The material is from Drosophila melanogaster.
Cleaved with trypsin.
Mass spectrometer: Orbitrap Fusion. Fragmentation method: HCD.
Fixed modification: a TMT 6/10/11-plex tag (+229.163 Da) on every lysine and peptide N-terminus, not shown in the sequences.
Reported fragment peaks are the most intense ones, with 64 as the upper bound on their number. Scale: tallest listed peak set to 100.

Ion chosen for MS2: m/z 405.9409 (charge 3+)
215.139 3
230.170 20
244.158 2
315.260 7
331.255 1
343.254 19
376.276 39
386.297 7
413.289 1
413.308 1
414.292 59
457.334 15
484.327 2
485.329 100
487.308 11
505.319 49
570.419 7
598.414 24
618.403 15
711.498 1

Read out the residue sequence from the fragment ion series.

In neutral form, the 3+ precursor at m/z 405.9409 has a mass of 1214.801 Da.

y ions read from the C-terminal end; the starting point is water plus a proton (19.018):
y1 376.276: +357.258 = K(+229.16)
y2 505.319: +129.043 = E
y3 618.403: +113.084 = L/I
Beyond the last y ion, up to the whole peptide (MH+): 597.41 = a gap (residues unknown)

Beginning at a proton (1.007), read the b ions from the N-terminus:
b1 343.254: +342.247 = L/I with the terminal +229.16
b2 414.292: +71.038 = A
b3 485.329: +71.037 = A
b4 598.414: +113.085 = L/I
b5 711.498: +113.084 = L/I
Between the last b ion and the whole peptide (MH+ - H2O): 486.30 = a gap, perhaps E + K(+229.16)

Record: peptide LAAILEK, matched; mass 1214.800 Da, calculated. The mass differences alone cannot distinguish L from I.

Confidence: 85%
Other candidates: IAALLEK, probability 10%
Explained peaks under the best match:
tag ion 230.170
y2-H2O++ 244.158
a1 315.260
b1 343.254
y1 376.276
a2 386.297
b2 414.292
a3 457.334
b3 485.329
y2-H2O 487.308
y2 505.319
a4 570.419
b4 598.414
y3 618.403
b5 711.498